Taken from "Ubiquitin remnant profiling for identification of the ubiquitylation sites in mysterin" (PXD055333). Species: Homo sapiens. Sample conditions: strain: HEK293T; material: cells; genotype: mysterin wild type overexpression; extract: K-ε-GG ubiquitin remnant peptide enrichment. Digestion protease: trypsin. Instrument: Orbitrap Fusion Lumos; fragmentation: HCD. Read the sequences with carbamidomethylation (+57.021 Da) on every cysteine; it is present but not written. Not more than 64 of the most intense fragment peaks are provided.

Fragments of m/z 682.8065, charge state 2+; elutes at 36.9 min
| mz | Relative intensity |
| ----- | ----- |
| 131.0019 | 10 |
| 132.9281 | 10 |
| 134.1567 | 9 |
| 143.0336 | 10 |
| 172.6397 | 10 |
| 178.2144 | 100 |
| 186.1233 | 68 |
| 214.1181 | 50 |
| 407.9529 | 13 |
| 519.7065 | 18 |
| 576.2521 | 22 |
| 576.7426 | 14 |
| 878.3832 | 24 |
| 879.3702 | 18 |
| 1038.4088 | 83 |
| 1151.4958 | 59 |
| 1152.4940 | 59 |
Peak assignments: y6 = 878.38, y7 = 1038.41, y7²⁺ = 519.71, y8 = 1151.50, y8²⁺ = 576.25, b2 = 214.12, a2 = 186.12, y8 M+1 = 1152.49
First choice: NVICDK(gg)CEGR, probability 0.90
Theoretical neutral mass: 1363.5973 Da
Precursor error: +0.9 ppm
Share of listed intensity explained: 67%
Protein match: DnaJ homolog subfamily A member 1 (DNAJA1, P31689)